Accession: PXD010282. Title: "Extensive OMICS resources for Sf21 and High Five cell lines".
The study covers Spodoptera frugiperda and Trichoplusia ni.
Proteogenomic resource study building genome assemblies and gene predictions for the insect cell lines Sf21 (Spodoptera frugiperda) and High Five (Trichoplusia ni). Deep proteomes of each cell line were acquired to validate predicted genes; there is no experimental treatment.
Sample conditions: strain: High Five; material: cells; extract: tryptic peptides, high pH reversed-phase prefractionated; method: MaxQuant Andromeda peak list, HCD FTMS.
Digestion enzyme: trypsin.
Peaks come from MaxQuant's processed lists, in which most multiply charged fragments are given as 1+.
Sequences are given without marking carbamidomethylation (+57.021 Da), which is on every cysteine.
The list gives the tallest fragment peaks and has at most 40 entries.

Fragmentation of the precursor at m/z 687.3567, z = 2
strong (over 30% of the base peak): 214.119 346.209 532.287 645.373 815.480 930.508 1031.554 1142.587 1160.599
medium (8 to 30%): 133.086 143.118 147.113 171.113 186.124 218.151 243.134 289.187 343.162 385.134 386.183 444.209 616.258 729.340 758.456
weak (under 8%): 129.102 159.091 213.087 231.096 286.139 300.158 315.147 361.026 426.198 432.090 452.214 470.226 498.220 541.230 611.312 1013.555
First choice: (+43.01)-GIETDGLLWGAAK (confidence 85%)
Formula: C61H96N16O20; Theoretical neutral mass: 1372.6987 Da; Precursor error: +0.1 ppm; Intensity explained: 92%; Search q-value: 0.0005
What each peak is:
- 147.113: y1
- 218.151: y2
- 289.187: y3
- 346.209: y4
- 532.287: y5
- 645.373: y6
- 758.456: y7
- 815.480: y8
- 930.508: y9
- 1031.554: y10
- 1160.599: y11
- 214.119: b2
- 343.162: b3
- 444.209: b4
- 616.258: b6
- 729.340: b7
- 129.102: y1-H2O
- 1142.587: y11-H2O
- 426.198: b4-H2O
- 541.230: b5-H2O
- 186.124: a2
- 143.118: internal-GL-CO
- 171.113: internal-GL
- 213.087: internal-ET-H2O
- 231.096: internal-ET
- 243.134: internal-IE
- 286.139: internal-DGL
- 315.147: internal-WGA
- 386.183: internal-WGAA
- 159.091: imm(W)